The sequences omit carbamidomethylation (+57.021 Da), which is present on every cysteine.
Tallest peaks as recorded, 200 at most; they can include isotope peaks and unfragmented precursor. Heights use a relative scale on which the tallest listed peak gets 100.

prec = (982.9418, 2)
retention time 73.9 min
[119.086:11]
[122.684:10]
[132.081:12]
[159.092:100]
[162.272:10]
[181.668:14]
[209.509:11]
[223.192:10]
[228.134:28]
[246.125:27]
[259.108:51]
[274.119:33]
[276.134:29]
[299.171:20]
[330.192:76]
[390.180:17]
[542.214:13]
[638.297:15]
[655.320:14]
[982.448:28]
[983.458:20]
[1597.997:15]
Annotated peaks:
- y2 +WA, 276.134
- b2 +VQ, 228.134
- b3 +A, 299.171
- b7, 655.320
- b7-NH3, 638.297
- internal SW-CO, 246.125
- internal SW, 274.119
- immonium W, 159.092
Interpretation: VQAAGNNMAQTDSAVGSSWA
How sure: 0.60
Measured neutral mass: 1963.869 Da

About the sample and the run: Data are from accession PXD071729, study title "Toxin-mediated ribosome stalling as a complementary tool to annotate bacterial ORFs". The sample under study is from Mycobacterium tuberculosis H37Rv. Protein digestion was performed with trypsin. The experiment used Orbitrap Eclipse as its mass spectrometer.